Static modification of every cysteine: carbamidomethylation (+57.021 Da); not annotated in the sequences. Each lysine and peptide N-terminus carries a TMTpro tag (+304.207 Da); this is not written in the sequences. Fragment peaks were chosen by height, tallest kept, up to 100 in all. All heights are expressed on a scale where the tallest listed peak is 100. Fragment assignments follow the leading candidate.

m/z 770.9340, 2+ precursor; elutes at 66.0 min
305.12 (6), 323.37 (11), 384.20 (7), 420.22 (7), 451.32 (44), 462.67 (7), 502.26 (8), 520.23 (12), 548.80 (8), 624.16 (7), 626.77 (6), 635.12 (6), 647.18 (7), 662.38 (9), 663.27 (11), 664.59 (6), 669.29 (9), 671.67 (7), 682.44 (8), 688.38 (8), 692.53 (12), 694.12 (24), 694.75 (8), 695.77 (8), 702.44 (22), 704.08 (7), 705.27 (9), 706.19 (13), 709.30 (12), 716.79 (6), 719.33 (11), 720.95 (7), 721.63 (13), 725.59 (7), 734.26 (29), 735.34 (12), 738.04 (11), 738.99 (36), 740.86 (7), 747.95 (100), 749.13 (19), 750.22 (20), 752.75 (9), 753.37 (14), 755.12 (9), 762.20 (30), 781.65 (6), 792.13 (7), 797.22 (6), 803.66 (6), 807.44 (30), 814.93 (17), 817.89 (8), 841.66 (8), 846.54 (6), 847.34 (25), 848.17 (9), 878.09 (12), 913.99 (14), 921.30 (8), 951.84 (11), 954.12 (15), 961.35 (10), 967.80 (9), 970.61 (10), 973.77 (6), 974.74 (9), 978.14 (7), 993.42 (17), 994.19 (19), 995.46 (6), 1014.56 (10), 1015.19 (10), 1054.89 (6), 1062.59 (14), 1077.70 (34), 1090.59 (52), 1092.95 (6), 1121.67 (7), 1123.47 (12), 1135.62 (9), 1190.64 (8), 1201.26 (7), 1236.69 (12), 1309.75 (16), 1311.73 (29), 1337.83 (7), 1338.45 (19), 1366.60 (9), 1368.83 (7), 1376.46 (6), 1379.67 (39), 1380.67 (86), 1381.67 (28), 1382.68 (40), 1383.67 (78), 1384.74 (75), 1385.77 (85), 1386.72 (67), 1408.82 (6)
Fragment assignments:
420.22 b1
451.32 y1
520.23 a2
694.12 y3
706.19 a3
734.26 b3
735.34 b3 isotope
762.20 precursor-18(2+)
807.44 y4
847.34 b4
848.17 b4 isotope
961.35 b5
993.42 y5
1090.59 b6
1121.67 y6
Candidate sequences:
- S[Formyl]QWLNEK, weak

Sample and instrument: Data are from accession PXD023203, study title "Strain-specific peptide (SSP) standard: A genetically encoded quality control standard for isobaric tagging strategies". Sample from Mus musculus. A TMTpro 16-plex reference sample built from liver proteomes of eight genetically divergent mouse strains serves as a standard to measure reporter-ion interference, using peptides carrying strain-specific missense variants. The same mixed standard was injected in triplicate with three acquisition methods (high-resolution MS2, SPS-MS3, real-time-search MS3), each with and without FAIMS ion mobility. Mouse liver proteins digested with trypsin, peptides labelled with TMTpro 16-plex, pooled 1:1 across channels, C18 SPE; Orbitrap Eclipse LC-MS with hrMS2, SPS-MS3 or RTS-MS3 acquisition, with or without FAIMS. Conditions of this sample: material: liver; mixed channels: liver from 8 mouse strains (129S1/SvImJ, A/J, C57BL/6J, CAST/EiJ, NOD/ShiLtJ, NZO/HlLtJ, PWK/PhJ, WSB/EiJ). Digestion enzyme: trypsin. Acquired on Orbitrap Eclipse with CID. Expect fragment mass errors of up to 0.5 m/z.